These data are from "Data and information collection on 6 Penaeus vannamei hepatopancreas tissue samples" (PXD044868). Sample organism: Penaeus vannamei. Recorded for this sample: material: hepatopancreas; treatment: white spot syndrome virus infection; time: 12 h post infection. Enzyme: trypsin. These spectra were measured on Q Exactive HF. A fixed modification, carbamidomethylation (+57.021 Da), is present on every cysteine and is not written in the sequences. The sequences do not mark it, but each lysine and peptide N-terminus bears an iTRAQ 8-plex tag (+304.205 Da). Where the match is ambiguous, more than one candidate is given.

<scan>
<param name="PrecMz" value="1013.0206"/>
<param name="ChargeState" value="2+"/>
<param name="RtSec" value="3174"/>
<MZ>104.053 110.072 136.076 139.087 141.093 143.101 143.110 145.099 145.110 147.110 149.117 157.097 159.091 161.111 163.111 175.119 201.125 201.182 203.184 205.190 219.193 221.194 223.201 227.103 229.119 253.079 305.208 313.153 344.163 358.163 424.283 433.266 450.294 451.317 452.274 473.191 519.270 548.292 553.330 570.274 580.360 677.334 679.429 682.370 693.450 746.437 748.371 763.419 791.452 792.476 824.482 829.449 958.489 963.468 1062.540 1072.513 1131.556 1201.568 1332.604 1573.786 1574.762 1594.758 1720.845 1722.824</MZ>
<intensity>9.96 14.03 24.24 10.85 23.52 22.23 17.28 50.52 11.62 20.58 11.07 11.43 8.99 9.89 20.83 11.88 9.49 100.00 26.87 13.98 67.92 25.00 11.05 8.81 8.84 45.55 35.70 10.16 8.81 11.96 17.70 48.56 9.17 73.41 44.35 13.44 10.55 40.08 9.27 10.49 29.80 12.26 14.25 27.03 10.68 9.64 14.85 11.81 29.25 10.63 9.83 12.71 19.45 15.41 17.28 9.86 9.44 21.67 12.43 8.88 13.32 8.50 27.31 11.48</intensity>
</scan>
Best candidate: FTEFENEMLEK 0.99
Modifications: only the fixed ones; Theoretical neutral mass: 2024.0386 Da; Share of listed intensity explained: 25%; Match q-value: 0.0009; Protein match: Dedicator of cytokinesis protein 1 (C7M84_011360, A0A3R7QKJ2); Location: 864-874; Protein's organism: Penaeus vannamei; Observed mass: 2024.027 Da; Order not shown by the fragments: none
Fragment assignments: y1 (451.317); b1 (452.274); y2 (580.360); b3 (682.370); b7 (1201.568); b5 (958.489); a1 (424.283); b10 (1574.762); b4 (829.449); b8 (1332.604); y3 (693.450); immonium M (104.053); b6 (1072.513); y4 (824.482); b2 (553.330); y10 (1573.786)